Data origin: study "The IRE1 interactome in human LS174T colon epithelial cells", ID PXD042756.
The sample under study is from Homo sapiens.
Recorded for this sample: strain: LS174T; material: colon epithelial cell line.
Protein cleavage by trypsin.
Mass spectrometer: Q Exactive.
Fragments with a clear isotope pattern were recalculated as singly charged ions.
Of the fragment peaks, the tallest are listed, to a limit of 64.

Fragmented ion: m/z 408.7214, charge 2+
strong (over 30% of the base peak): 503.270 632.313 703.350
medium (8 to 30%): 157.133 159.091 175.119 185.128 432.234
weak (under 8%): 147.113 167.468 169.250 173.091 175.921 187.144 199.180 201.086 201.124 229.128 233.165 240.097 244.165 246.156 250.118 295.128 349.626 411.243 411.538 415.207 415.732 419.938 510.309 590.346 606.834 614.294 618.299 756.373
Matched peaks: 157.133 a2 | 159.091 Imm-W | 173.091 AE-CO internal | 175.119 y1 | 185.128 b2 | 201.086 AE internal | 229.128 y2-NH3 | 246.156 y2 | 415.207 y3-NH3 | 432.234 y3 | 503.270 y4 | 632.313 y5 | 703.350 y6
Ranking:
* IAEAWAR, confident, 99%
PTMs: none
Formula: C37H57N11O10
Precursor mass error: -0.9 ppm
Share of listed intensity explained: 85%
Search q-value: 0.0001
Measured neutral mass: 815.428 Da
Order not shown by the fragments: none